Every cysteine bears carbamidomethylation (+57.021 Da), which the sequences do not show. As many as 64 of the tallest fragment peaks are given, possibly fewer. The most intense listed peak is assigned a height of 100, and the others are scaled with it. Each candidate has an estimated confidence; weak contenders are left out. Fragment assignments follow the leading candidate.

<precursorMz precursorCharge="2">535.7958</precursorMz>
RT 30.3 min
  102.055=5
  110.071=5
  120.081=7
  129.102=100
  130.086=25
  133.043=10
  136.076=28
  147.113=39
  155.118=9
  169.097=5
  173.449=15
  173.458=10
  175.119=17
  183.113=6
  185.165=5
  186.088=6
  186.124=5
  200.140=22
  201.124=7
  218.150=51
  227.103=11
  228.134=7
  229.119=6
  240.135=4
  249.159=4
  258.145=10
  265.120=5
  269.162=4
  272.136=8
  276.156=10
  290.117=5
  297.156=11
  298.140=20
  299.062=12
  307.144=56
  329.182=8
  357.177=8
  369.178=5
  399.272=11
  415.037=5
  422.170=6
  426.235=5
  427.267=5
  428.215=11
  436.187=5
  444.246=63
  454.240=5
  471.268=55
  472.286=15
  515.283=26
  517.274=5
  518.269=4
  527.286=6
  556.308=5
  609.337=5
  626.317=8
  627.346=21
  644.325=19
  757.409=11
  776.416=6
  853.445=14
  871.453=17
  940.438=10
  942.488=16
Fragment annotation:
y1: 147.113
y2: 218.150
y4: 444.246
y5: 515.283
y5(2+): 258.145
y6: 644.325
y7: 757.409
y8: 871.453
y9: 942.488
b2: 200.140
b4: 427.267
b5: 556.308
b6: 627.346
b8: 853.445
y1-H2O: 129.102
y1-NH3: 130.086
y2-NH3: 201.124
y3-H2O: 329.182
y4-H2O: 426.235
y6-H2O: 626.317
b2-NH3: 183.113
b3-NH3: 297.156
b6-H2O: 609.337
a4: 399.272
precursor-NH3(2+): 527.286
internal-AP: 169.097
internal-AN: 186.088
internal-PE: 227.103
internal-NI: 228.134
internal-EAP: 298.140
internal-NIE: 357.177
internal-APEA: 369.178
internal-ANIE: 428.215
E immonium: 102.055
Top candidate: KANIEAPEAK [0.99]
PTMs: none
Chemical formula: C46H79N13O16
Precursor mass error: +0.3 ppm
Intensity explained: 63%
Cleavages seen: 8 of 9
Source protein: HicB family protein (HMPREF0397_0611, D5RBM6)
Measured neutral mass: 1069.577 Da
Order not shown by the fragments: P7-E8

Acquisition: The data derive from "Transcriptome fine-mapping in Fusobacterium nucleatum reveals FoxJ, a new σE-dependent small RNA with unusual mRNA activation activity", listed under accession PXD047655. The sample analysed here came from Fusobacterium nucleatum subsp. nucleatum ATCC 23726. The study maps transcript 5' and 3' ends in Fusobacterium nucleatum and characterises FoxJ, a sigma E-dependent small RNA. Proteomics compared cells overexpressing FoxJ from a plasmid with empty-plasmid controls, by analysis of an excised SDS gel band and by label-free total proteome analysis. Recorded for this sample: strain: ATCC 23726; material: cells; genome: NZ_CP028109.1. enzyme=trypsin. Acquisition details: instrument Orbitrap Fusion, fragmentation HCD.